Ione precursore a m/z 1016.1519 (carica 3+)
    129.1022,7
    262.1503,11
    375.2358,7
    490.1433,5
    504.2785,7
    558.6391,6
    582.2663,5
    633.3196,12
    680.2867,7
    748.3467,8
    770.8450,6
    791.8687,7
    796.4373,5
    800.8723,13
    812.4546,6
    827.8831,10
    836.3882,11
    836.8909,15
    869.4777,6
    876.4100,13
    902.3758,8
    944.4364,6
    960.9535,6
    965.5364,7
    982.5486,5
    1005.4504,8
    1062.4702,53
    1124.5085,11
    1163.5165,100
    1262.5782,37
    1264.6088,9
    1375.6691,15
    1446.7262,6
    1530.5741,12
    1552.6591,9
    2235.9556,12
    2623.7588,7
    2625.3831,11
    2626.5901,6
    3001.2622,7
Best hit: QKIAEEIGIEGSDDDALVTGEQDEELSR [0.99]
Modified residues: none; Calculated mass: 3045.4262 Da; Precursor mass error: +2.5 ppm; Bond coverage: 15 of 27; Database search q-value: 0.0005; Neutral mass: 3045.434 Da
Fragment ions:
m/z 262.15: y2 +SR
m/z 375.24: y3 +L
m/z 504.28: y4 +E
m/z 633.32: y5 +E
m/z 748.35: y6 +D
m/z 876.41: y7 +Q
m/z 1005.45: y8 +E
m/z 1062.47: y9 +G
m/z 1163.52: y10 +T
m/z 582.27: y10(2+)
m/z 1262.58: y11 +V
m/z 1375.67: y12 +L
m/z 1446.73: y13 +A
m/z 812.45: b7
m/z 869.48: b8 +G
m/z 982.55: b9 +I
m/z 800.87: b15(2+)
m/z 836.39: b16(2+) +A
m/z 965.54: b9-NH3
m/z 791.87: b15-H2O(2+)
m/z 827.88: b16-NH3(2+)
m/z 836.89: b16(2+) isotope

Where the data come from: Taxonomy: Homo sapiens. Protein cleavage by trypsin. Instrument: Orbitrap Fusion, HCD.